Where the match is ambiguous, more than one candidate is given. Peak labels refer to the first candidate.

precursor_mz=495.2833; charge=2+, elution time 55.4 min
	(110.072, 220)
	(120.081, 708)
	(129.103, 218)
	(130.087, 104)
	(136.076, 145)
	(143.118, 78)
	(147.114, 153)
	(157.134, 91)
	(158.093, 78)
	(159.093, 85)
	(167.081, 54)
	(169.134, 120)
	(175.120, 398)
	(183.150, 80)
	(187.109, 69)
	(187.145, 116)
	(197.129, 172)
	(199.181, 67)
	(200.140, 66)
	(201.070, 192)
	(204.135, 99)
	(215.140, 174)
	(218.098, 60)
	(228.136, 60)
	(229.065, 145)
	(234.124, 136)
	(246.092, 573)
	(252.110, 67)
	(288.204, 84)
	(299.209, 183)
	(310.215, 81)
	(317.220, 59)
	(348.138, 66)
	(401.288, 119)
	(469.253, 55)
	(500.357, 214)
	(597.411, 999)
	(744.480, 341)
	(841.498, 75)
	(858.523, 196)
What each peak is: 597.411 -> y5, 120.081 -> imm(F), 246.092 -> b2, 175.120 -> y1, 744.480 -> y6, 500.357 -> y4, 858.523 -> y7, 299.209 -> y5++, 197.129 -> PV internal, 229.065 -> b2-NH3, 169.134 -> PV-CO internal, 401.288 -> y3, 288.204 -> y2, 310.215 -> PVL internal, 158.093 -> y1-NH3, 841.498 -> y7-NH3, 218.098 -> a2
Best hit: MNFPVLLR 99%
Theoretical neutral mass: 988.5528 Da; Error: -0.8 ppm; Backbone bonds with an ion: 7 of 7; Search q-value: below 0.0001; Neutral mass: 988.552 Da; Order not fixed by the main ion series: none

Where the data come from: The digest was prepared with trypsin. The experiment used HCD for fragmentation.